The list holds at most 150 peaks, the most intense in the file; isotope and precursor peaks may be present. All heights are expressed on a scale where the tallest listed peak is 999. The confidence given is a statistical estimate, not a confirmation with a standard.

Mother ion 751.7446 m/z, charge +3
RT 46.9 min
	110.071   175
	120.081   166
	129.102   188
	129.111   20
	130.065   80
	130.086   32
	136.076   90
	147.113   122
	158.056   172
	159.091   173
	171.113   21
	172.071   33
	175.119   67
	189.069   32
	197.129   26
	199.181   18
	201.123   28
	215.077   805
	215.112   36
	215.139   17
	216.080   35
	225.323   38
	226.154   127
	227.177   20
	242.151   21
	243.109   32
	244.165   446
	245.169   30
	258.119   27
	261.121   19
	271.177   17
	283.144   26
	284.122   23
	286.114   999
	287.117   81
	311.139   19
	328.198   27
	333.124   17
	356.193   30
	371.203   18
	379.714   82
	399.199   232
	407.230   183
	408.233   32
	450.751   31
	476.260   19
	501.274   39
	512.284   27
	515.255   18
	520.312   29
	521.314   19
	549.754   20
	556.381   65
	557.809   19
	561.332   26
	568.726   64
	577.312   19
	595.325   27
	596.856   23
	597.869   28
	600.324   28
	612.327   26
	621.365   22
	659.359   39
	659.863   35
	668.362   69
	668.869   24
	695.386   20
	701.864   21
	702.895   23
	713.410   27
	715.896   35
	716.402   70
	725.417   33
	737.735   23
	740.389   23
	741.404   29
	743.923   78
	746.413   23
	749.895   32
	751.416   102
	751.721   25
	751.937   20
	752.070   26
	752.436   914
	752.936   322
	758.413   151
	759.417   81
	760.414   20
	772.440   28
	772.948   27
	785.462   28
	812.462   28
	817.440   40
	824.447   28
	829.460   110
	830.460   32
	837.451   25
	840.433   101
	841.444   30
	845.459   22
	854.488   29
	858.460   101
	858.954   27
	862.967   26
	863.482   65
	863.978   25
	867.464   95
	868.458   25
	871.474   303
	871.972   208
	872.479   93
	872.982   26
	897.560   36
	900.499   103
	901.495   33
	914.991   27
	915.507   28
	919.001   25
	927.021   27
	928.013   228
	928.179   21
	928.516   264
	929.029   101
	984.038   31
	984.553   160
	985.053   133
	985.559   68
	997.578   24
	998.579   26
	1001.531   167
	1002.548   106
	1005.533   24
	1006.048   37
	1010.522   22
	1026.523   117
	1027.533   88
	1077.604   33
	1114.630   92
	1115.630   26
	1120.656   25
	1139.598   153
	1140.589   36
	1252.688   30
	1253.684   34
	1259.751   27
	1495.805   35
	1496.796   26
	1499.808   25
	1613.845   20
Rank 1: [+43.0058]-GGGALLGDRWILTAAHTIYPK
Conf.: low
Other possibilities: [+43.0058]-GGGALLGDRWILTAAHTLYPK (low)
Leucine and isoleucine cannot be told apart here.
Observed mass: 2252.212 Da
Identified fragments (first sequence):
mz,ion
147.113,y1
244.165,y2
407.230,y3
520.312,y4
621.365,y5
758.413,y6
379.714,y6²⁺
829.460,y7
900.499,y8
450.751,y8²⁺
1001.531,y9
501.274,y9²⁺
1114.630,y10
557.809,y10²⁺
785.462,y13²⁺
871.474,y15²⁺
928.013,y16²⁺
984.553,y17²⁺
158.056,b2
215.077,b3
286.114,b4
399.199,b5
512.284,b6
840.433,b9
1026.523,b10
1139.598,b11
1252.688,b12
1495.805,b15
867.464,b17²⁺
1005.533,b19²⁺
129.102,y1-H2O
130.086,y1-NH3
226.154,y2-H2O
741.404,y6-NH3
371.203,y6-NH3²⁺
862.967,y15-NH3²⁺
919.001,y16-H2O²⁺
668.362,b13-H2O²⁺
858.460,b17-H2O²⁺
914.991,b18-H2O²⁺
258.119,a4
171.113,internal LG
197.129,internal LT-H2O
199.181,internal LL-CO
215.139,internal LT
227.177,internal LL
242.151,internal GAL
110.071,H immonium
136.076,Y immonium
159.091,W immonium
216.080,b3 iso1
245.169,y2 iso1
287.117,b4 iso1
408.233,y3 iso1
521.314,y4 iso1
668.869,b13-H2O²⁺ iso1
759.417,y6 iso1
760.414,y6 iso2
830.460,y7 iso1
841.444,b9 iso1
858.954,b17-H2O²⁺ iso1
871.972,y15²⁺ iso1
872.479,y15²⁺ iso2
872.982,y15²⁺ iso3
901.495,y8 iso1
928.516,y16²⁺ iso1
985.053,y17²⁺ iso1
985.559,y17²⁺ iso2
1027.533,b10 iso1
1115.630,y10 iso1
1253.684,b12 iso1
1496.796,b15 iso1

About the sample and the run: Origin (species): Homo sapiens. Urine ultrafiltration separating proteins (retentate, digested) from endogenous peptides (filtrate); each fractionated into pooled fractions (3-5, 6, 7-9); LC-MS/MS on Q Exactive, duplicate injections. Recorded for this sample: material: urine; clinical group: healthy; extract: protein fraction (ultrafiltration retentate, digested); fraction: fraction 6; method: LC-MS/MS, Q Exactive. Fragmentation = HCD.